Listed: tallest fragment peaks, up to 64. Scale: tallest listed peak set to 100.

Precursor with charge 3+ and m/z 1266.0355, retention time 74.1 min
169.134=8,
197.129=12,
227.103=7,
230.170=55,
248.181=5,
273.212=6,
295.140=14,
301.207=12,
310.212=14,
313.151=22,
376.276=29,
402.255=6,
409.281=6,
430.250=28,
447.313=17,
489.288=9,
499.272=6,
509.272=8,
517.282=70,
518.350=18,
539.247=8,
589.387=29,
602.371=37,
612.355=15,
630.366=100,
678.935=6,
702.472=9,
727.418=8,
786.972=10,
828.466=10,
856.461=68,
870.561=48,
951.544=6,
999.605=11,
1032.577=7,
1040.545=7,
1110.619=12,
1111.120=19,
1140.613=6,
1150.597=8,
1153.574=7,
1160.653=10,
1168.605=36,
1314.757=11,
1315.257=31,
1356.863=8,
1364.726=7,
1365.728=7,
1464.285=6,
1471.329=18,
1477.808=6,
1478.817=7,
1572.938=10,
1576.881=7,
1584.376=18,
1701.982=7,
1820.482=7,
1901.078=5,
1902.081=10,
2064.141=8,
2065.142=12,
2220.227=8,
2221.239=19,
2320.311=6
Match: (tmt)-AESLPEPSQPVLVGVYAQESEK(tmt)EPAIAAAK(tmt)
Assignment confidence: secure, 99%
Competing matches: -
Modifications: a TMT 6/10/11-plex tag on the N-terminus, a TMT 6/10/11-plex tag on K22 and a TMT 6/10/11-plex tag on K30
Elemental formula: C162[13C]12H282N37[15N]3O53
Monoisotopic mass: 3795.0915 Da
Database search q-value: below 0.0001
Order not fixed by the main ion series: P7-S8, P10-V11, G14-V15, A17-Q18, S20-E21, P24-A25
Fragment matches:
y1	376.28
y2	447.31
y3	518.35
y4	589.39
y5	702.47
y7	870.56
y8	999.61
y9	1356.86
y9++	678.94
y11	1572.94
y11++	786.97
y12	1701.98
y14	1901.08
y15	2064.14
y15++	1032.58
y17	2220.23
y17++	1110.62
y21++	1314.76
b1	301.21
b2	430.25
b3	517.28
b4	630.37
b5	727.42
b6	856.46
b8	1040.55
b9	1168.61
b11	1364.73
b12	1477.81
b13	1576.88
b3-H2O	499.27
b4-H2O	612.36
b9-H2O	1150.60
a1	273.21
a2	402.26
a3	489.29
a4	602.37
a6	828.47
a9	1140.61
internal PV-CO	169.13
internal PV	197.13
internal PE	227.10
internal PSQ-H2O	295.14
internal PVL	310.21
internal PSQ	313.15
internal PVLV	409.28
internal PSQPV	509.27
internal PEPSQ	539.25
cleaved tag	230.17
y17++ M+1	1111.12
y21++ M+1	1315.26
b11 M+1	1365.73
b12 M+1	1478.82
y14 M+1	1902.08
y15 M+1	2065.14
y17 M+1	2221.24

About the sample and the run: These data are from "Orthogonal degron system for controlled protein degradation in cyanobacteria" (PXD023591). Derived from Synechococcus elongatus PCC 7942 = FACHB-805. The study installs and optimizes an orthogonal degron system for inducible, controlled protein degradation in the cyanobacterium Synechococcus elongatus PCC 7942. Proteome-wide effects were assessed by TMT-labelled quantitative proteomics comparing uninduced cultures with cultures induced for 2 h and 4 h, three replicates each, all multiplexed in one run. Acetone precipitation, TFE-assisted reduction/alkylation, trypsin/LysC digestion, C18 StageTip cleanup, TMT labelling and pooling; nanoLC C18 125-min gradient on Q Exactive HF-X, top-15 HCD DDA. The sample: strain: PCC 7942; method: TMT labelling, nanoLC-MS/MS Q Exactive HF-X, HCD DDA; mixed conditions: uninduced, 2 h induced, 4 h induced degron system (3 replicates each). Proteolysis was carried out with trypsin.